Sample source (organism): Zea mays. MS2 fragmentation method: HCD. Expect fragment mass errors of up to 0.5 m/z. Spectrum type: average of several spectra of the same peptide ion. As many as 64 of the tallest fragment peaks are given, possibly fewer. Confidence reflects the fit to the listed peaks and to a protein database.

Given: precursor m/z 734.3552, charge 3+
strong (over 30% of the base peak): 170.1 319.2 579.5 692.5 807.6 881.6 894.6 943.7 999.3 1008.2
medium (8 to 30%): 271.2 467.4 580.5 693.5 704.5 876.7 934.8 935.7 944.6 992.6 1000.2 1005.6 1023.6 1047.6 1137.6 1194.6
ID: WEVFRGDSSNESDLLFTAK
Probability: 0.99
Modified residues: none
Formula: C98H145N25O33
Calculated monoisotopic mass: 2200.0437 Da
Intensity explained: 69%
Residues whose order the peaks leave open: V3-S9, L15-F16, A18-K19
Identified fragments: {"y3": 319.2, "y5": 579.5, "y6": 692.5, "y7": 807.6, "y8": 894.6, "y9": 1023.6, "y10": 1137.6, "y17 2+": 943.7, "y18 2+": 1008.2, "b17 2+": 992.6, "y8-H2O": 876.7, "y9-H2O": 1005.6, "y17-H2O 2+": 934.8, "y18-H2O 2+": 999.3, "b9-NH3": 1047.6, "y5 M+1": 580.5, "y6 M+1": 693.5}